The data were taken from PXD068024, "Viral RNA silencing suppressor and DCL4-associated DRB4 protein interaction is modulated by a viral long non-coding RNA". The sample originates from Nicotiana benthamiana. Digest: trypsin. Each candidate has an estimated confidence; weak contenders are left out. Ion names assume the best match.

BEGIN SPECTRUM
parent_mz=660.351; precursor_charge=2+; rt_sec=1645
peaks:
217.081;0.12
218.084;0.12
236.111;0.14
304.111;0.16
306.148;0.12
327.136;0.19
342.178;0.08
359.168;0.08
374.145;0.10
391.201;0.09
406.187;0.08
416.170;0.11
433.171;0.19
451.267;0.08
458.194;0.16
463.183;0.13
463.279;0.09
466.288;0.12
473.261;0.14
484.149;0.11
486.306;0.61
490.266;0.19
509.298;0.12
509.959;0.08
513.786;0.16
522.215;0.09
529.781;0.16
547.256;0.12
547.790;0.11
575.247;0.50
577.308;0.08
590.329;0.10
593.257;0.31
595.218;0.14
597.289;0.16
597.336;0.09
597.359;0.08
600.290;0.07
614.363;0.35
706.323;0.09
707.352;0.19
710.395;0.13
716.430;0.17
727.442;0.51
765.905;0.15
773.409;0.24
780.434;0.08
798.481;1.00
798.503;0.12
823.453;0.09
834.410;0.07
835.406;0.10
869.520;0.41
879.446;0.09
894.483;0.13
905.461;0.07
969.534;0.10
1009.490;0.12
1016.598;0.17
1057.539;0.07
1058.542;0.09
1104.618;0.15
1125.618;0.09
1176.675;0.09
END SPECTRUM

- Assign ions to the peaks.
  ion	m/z
y4	486.306
y5	614.363
y6	727.442
y7	798.481
y8	869.520
y9	1016.598
b2	217.081
b3	304.111
b5	522.215
b6	593.257
b8	834.410
y5-NH3	597.336
b4-H2O	433.171
b6-H2O	575.247

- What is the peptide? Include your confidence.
  SESFAALQPTLR
ID confidence: very high, 99%

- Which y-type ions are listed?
  y4, y5, y6, y7, y8 and y9.